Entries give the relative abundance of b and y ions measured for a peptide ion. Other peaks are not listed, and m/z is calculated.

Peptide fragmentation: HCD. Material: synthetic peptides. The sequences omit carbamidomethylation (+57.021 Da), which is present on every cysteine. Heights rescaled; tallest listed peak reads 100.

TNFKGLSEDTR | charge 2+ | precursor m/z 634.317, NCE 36
• 175.119=10 "y1"
• 216.098=7 "b2"
• 276.167=100 "y2"
• 363.166=1 "b3"
• 391.194=5 "y3"
• 491.261=1 "b4"
• 520.236=1 "y4"
• 607.268=16 "y5"
• 720.352=9 "y6"
• 777.374=41 "y7"
• 992.468=8 "b9"

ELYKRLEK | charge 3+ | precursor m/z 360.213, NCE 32
• 147.113=47 "y1"
• 243.134=5 "b2"
• 273.174=32 "y4^2+"
• 276.155=8 "y2"
• 337.221=37 "y5^2+"
• 345.700=12 "b5^2+"
• 389.239=10 "y3"
• 402.242=7 "b6^2+"
• 418.753=92 "y6^2+"
• 466.764=27 "b7^2+"
• 475.295=7 "y7^2+"
• 545.341=100 "y4"
• 673.436=80 "y5"
• 690.393=51 "b5"
• 836.499=20 "y6"

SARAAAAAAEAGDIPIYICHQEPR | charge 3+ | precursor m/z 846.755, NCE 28
• 175.119=3 "y1"
• 272.172=28 "y2"
• 333.670=2 "y5^2+"
• 335.685=5 "b8^2+"
• 371.204=12 "b9^2+"
• 401.214=5 "y3"
• 413.685=3 "y6^2+"
• 435.725=27 "b10^2+"
• 457.252=2 "b5"
• 470.227=4 "y7^2+"
• 471.244=11 "b11^2+"
• 499.754=5 "b12^2+"
• 528.289=3 "b6"
• 529.273=8 "y4"
• 551.759=17 "y8^2+"
• 557.268=16 "b13^2+"
• 599.326=8 "b7"
• 608.301=1 "y9^2+"
• 613.810=3 "b14^2+"
• 656.827=70 "y10^2+"
• 662.336=2 "b15^2+"
• 666.332=11 "y5"
• 670.363=19 "b8"
• 713.369=14 "y11^2+"
• 718.878=2 "b16^2+"
• 741.400=21 "b9"
• 770.882=1 "y12^2+"
• 799.393=3 "y13^2+"
• 800.410=3 "b17^2+"
• 826.362=26 "y6"
• 834.912=2 "y14^2+"
• 870.443=20 "b10"
• 939.447=17 "y7"
• 941.480=7 "b11"
• 998.501=4 "b12"
• 1005.497=1 "b20^2+"
• 1069.526=3 "b21^2+"
• 1102.510=26 "y8"
• 1112.544=2 "y21^2+"
• 1113.528=100 "b13"
• 1134.047=6 "b22^2+"
• 1215.594=10 "y9"
• 1226.612=39 "b14"
• 1312.647=87 "y10"
• 1425.731=2 "y11"
• 1436.749=3 "b16"
• 1540.758=2 "y12"
• 1597.779=3 "y13"
• 1668.816=2 "y14"

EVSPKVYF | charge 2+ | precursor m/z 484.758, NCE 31
• 166.086=100 "y1"
• 229.118=12 "b2"
• 327.186=21 "y5^2+"
• 329.150=25 "y2"
• 370.703=5 "y6^2+"
• 556.313=20 "y4"
• 640.366=5 "b6"
• 653.366=36 "y5"
• 740.398=31 "y6"
• 803.430=3 "b7"